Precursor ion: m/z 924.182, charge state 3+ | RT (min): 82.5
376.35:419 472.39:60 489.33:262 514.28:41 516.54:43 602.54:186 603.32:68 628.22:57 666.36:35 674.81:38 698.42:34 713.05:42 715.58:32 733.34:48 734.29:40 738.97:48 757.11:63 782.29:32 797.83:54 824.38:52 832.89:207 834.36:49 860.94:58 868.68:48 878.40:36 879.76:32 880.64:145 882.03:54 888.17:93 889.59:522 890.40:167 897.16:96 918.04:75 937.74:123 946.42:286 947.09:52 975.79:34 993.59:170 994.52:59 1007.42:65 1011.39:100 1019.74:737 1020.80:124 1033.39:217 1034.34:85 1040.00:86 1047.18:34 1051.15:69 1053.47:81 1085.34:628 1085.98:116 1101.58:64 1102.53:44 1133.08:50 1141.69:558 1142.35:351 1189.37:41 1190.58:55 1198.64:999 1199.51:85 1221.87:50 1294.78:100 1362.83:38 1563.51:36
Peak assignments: {"376.35": "y1", "472.39": "y2-NH3", "489.33": "y2", "602.54": "y3", "715.58": "y4-H2O", "738.97": "y10++", "832.89": "b12++", "880.64": "y5", "889.59": "b13++", "946.42": "b14++", "975.79": "y6-H2O", "993.59": "y6", "994.52": "y6 isotope", "1019.74": "b15++", "1085.34": "b16++", "1141.69": "b17++", "1189.37": "b18-H2O++", "1294.78": "b9"}
ID: (tmt)-TPTVEYIC(cam)TQQNILFMLLK(tmt) (confidence 0.99)
PTMs: a TMT 6/10/11-plex tag on the N-terminus, carbamidomethylation on C8 and a TMT 6/10/11-plex tag on K19; Calculated mass: 2769.5215 Da; Bonds covered: 8 of 18; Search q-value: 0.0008; Species: Homo sapiens; Precursor neutral mass: 2769.524 Da

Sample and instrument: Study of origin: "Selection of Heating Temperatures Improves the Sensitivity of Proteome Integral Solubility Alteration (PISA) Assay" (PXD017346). Sample from Homo sapiens. Experimental condition: material: cell line lysate. Proteins were digested with trypsin. Instrument: Orbitrap Fusion, CID. Low-resolution MS/MS; allow 0.5 m/z on fragment masses.